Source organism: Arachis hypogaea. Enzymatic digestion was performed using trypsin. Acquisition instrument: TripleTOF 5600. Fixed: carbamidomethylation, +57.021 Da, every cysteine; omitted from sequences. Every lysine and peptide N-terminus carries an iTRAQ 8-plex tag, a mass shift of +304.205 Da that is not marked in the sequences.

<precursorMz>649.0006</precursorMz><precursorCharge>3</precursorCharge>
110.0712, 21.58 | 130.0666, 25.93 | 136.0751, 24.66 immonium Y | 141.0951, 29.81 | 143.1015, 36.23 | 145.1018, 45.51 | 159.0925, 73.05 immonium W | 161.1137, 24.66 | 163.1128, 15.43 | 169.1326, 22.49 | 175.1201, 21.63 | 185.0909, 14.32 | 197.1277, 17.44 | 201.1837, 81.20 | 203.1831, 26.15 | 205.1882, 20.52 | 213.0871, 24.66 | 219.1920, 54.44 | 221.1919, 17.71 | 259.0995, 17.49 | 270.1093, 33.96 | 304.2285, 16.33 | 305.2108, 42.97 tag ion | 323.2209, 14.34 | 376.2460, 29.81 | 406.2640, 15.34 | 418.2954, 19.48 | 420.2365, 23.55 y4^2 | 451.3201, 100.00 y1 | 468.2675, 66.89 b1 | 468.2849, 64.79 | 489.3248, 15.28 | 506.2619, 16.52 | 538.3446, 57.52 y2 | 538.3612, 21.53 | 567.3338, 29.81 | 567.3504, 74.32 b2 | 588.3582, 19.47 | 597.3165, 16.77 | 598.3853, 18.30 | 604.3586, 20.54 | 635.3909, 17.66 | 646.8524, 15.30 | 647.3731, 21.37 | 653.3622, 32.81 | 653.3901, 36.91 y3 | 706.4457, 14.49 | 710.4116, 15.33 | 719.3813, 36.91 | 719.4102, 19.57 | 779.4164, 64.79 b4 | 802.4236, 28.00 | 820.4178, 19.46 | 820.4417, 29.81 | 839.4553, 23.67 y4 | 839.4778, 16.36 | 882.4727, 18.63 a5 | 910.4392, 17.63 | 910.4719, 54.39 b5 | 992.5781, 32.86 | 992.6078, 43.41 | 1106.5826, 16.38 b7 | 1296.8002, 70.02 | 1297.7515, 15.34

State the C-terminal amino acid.
Lysine, i.e. K.

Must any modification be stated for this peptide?
No.

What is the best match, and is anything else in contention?
YVPDMPVWDSK
Est. probability: 0.99

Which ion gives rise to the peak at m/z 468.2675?
m/z 468.2675 corresponds to b1, i.e. the first residue (Y), charge 1+.

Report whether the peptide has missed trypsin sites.
None.

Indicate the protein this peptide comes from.
Cyclase family protein (Ahy_A09g042167, A0A445BEY7), residues 350 to 360; it is shared, with other genes numbering 3.